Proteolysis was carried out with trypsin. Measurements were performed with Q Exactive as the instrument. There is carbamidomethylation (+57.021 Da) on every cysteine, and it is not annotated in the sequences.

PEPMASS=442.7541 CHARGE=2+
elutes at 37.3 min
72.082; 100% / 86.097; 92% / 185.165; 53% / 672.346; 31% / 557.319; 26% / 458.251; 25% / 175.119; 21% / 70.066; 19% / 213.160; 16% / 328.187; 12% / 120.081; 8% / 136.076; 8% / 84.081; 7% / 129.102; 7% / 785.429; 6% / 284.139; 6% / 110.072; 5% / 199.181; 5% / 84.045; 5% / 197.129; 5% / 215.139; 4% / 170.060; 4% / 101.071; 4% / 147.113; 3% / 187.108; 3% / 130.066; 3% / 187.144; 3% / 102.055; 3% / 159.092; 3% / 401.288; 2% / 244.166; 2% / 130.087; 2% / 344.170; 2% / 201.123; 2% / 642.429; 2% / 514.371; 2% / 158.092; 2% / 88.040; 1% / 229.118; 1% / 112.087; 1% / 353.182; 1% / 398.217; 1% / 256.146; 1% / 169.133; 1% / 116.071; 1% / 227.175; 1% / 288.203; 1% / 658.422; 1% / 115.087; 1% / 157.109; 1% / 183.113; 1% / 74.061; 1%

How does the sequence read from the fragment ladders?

Precursor at m/z 442.7541 and 2+, hence neutral mass 883.494 Da.

y ions read from the C-terminal end; the starting point is water plus a proton (19.018):
y1 175.119: +156.101 = R
y3 458.251: +283.132 = possibly P + W
y4 557.319: +99.068 = V
y5 672.346: +115.027 = D
y6 785.429: +113.083 = L/I
The whole peptide (MH+) lies 99.07 above the last y ion, matching V

Stepping through the b ions from the N-terminus, beginning from a proton (1.007):
b2 213.160: +212.153 = possibly L/I + V
b3 328.187: +115.027 = D

What the steps support is VLDV[283.132]R; they leave the rest open. Each L may be isoleucine.

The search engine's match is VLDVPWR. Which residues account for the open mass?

- PW: calculated 283.132, observed 283.132
Peptide mass: 883.492 Da (calculated).

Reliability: confident, 99%
Interpreted peaks:
175.119	y1
458.251	y3
557.319	y4
672.346	y5
785.429	y6
213.160	b2
328.187	b3
157.109	y1-18
158.092	y1-17
344.170	y2-17
185.165	a2
169.133	internal-VP-28
197.129	internal-VP
201.123	internal-LD-28
229.118	internal-LD
256.146	internal-PW-28
284.139	internal-PW
70.066	P immonium
72.082	V immonium
86.097	L/I immonium
88.040	D immonium
112.087	R-17 immonium
159.092	W immonium